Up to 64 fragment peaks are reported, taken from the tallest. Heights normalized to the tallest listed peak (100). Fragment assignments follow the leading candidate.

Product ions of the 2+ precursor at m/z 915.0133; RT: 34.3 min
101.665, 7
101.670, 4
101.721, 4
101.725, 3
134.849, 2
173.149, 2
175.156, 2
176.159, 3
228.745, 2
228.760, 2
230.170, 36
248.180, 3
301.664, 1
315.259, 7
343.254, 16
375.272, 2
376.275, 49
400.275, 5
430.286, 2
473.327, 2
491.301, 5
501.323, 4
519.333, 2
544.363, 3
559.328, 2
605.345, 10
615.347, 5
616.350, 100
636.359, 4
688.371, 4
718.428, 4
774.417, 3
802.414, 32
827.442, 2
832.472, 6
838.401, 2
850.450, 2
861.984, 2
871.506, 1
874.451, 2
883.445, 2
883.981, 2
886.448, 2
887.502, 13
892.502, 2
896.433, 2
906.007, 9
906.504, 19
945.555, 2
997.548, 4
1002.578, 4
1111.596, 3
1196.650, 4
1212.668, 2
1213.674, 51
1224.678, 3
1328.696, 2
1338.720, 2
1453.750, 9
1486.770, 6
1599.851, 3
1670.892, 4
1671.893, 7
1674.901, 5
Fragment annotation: 230.170 -> whole tag | 315.259 -> a1 | 343.254 -> b1 | 376.275 -> y1 | 400.275 -> b2 | 473.327 -> a3 | 491.301 -> y2 | 501.323 -> b3 | 605.345 -> y3 | 616.350 -> b4 | 718.428 -> y4 | 827.442 -> b6 | 832.472 -> y5 | 906.007 -> precursor-H2O++ | 906.504 -> precursor-NH3++ | 945.555 -> y6 | 997.548 -> b8 | 1002.578 -> y7 | 1111.596 -> b9 | 1196.650 -> y9-NH3 | 1213.674 -> y9 | 1224.678 -> b10 | 1328.696 -> y10 | 1338.720 -> b11 | 1453.750 -> b12 | 1486.770 -> y12
Proposed sequence: [TMT6plex]-IGTDPNGLNINDK[TMT6plex]
How sure: firm
Other contenders: -
Mods: a TMT 6/10/11-plex tag on the N-terminus and a TMT 6/10/11-plex tag on K13 | Molecular formula: C73[13C]8H135N19[15N]2O26 | Bonds covered: 11 of 12 | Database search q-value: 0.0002 | Species: Oceanidesulfovibrio marinus

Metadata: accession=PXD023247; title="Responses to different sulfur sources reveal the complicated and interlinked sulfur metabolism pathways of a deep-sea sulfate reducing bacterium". Organism: Oceanidesulfovibrio marinus. Recorded for this sample: run type: fraction series; strain: CS1; material: cells. Enzyme used for proteolysis: trypsin. Peptides were fragmented with HCD and the spectra were recorded on Q Exactive Plus.